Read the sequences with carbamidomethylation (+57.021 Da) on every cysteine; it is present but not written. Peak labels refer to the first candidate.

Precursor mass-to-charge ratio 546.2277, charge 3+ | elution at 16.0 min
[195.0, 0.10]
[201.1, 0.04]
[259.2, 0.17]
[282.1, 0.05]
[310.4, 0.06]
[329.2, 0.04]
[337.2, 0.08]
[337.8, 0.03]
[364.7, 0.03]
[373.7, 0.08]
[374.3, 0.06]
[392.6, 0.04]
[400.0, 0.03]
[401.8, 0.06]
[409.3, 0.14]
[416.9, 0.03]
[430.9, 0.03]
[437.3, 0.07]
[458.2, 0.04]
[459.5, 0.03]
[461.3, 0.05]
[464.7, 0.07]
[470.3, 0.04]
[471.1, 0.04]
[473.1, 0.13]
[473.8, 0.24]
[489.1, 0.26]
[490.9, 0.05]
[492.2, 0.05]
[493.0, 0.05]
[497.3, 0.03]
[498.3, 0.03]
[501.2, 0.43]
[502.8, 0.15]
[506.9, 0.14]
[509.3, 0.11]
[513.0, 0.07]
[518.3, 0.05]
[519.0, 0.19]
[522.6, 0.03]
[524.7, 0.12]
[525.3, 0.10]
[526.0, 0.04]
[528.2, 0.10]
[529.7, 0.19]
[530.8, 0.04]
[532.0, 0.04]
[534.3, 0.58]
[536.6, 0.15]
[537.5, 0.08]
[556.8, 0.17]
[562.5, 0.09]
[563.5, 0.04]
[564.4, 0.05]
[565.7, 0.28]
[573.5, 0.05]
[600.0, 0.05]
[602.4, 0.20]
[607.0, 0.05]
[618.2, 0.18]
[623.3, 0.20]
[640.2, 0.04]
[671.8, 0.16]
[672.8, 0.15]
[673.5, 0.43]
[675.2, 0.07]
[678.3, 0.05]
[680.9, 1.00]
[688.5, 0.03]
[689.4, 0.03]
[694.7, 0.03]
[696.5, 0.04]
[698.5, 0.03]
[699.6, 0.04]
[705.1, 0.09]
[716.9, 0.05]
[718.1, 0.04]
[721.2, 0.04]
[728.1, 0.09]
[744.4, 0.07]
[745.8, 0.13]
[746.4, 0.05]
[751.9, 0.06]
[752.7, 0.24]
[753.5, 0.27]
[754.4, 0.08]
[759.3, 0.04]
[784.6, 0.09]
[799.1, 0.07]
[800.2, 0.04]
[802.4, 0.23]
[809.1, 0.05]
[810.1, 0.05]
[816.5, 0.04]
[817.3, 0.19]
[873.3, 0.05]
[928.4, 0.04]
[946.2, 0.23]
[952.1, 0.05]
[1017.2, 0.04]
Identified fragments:
* 473.1 = y3 +YYK
* 602.4 = y4 +E
* 673.5 = y5 +A
* 337.2 = y5 2+
* 802.4 = y6 +E
* 873.3 = y7 +A
* 501.2 = y8 2+ +K
* 565.7 = y9 2+ +E
* 623.3 = y10 2+ +D
* 680.9 = y11 2+ +D
* 259.2 = b2-H2O
* 618.2 = b5-H2O
* 373.7 = b6-H2O 2+
* 817.3 = b7-H2O
* 409.3 = b7-H2O 2+
* 473.8 = b8-H2O 2+
* 509.3 = b9-H2O 2+
Peptide: EM(ox)DDEKAEAEYYK (99%)
PTMs: oxidation on M2
Formula: C69H101N15O29S
Mass error: +0.1 ppm
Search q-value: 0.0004
Protein: Glutamine synthetase (glnA_1, A0A136WDX0)
Position in protein: 647-659
Neutral mass: 1635.661 Da
Order taken from the database: E1-M2, Y11-K13

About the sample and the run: Species in the dataset: Acetobacterium wieringae and Anaerotignum neopropionicum DSM 3847. The sample: strain: Acetobacterium wieringae strain JM + Anaerotignum neopropionicum DSM 3847; material: cell pellet; treatment: carbon monoxide with 20 mM acetate; medium: basal medium with 1 mM formate, 0.1 g/L yeast extract, 20 mM acetate, CO/N2/CO2 (50:30:20) headspace; time: day 15; extract: SDS lysate, in-gel trypsin digest; fraction: gel slice 1. Proteolysis: trypsin. Mass spectrometer LTQ Orbitrap, fragmentation CID. MS2 resolution: low (0.5 m/z tolerance).